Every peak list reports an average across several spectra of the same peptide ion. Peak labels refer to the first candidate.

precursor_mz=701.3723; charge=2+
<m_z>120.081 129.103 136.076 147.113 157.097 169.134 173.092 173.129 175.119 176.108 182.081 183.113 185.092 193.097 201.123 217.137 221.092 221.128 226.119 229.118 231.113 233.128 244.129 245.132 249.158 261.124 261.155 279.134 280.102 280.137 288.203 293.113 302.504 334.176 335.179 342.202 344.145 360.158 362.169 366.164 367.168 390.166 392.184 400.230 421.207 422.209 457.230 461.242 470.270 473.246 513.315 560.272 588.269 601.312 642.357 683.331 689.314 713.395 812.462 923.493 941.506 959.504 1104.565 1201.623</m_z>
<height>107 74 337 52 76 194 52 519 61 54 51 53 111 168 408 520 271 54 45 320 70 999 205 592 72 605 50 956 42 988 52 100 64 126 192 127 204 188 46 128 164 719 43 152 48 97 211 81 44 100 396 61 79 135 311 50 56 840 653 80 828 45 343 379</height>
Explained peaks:
ion	m/z
y2+	244.13
y3+	400.23
y4+	513.32
y5+	642.36
y6+	713.40
y7+	812.46
y8+	941.51
y9+	1104.57
y10+	1201.62
y10++	601.31
b2+	201.12
b4+	461.24
y2-H2O+	226.12
y8-H2O+	923.49
b2-H2O+	183.11
a2+	173.13
int. PYE	390.17
int. YEV	392.18
int. AEIR	470.27
int. PYEVA	560.27
int. PYEVAE	689.31
immonium Y	136.08
Best hit: TVPYEVAEIRPQ 0.99
PTMs: none; Chemical formula: C63H100N16O20; Theoretical neutral mass: 1400.7300 Da; Intensity explained: 44%; Protein match: Multidrug resistance protein MdtE (mdtE, P37636); Residues: 56-67; Taxon: Escherichia coli

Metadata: Organism of origin: Escherichia coli. Frag. method: HCD.